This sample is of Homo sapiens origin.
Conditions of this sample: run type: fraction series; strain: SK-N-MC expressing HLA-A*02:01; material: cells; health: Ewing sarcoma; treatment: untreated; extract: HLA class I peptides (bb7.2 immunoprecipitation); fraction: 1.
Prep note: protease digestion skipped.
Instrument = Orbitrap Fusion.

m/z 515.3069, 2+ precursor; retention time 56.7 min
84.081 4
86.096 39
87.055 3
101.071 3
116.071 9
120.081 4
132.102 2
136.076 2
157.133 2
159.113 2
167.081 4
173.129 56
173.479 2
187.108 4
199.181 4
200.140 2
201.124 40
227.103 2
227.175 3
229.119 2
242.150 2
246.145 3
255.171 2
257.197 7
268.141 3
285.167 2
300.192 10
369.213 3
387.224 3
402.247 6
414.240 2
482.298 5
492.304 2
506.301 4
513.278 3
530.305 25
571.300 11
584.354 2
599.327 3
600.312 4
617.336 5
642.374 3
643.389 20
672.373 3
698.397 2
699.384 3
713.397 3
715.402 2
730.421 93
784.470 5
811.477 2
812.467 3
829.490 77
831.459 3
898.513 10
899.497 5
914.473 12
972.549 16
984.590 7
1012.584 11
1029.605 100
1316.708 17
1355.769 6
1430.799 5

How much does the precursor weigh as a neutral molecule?
Mass (neutral) 1028.599 Da, computed as (m/z − 1.00728) × 2.

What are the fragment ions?
y1 +L	132.102
y2 +N	246.145
y3 +R	402.247
y4 +Q	530.305
y5 +I	643.389
y6 +S	730.421
y7 +V	829.490
b2 +SL	201.124
b3 +V	300.192
b4 +S	387.224
b7 +IQR	784.470
b8 +N	898.513
y2-17	229.119
y4-17	513.278
y6-17	713.397
y7-18	811.477
y7-17	812.467
b4-18	369.213
b5-18	482.298
a2	173.129
p-18^2	506.301
p	1029.605
internal VS-28	159.113
internal VS	187.108
internal IQ	242.150
internal QR	285.167
imm(L/I)	86.096
imm(N)	87.055
imm(Q)	101.071

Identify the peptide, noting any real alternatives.
SLVSIQRNL
How sure: 99%
Lower-ranked matches: none found

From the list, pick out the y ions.
y1, y2, y3, y4, y5, y6 and y7.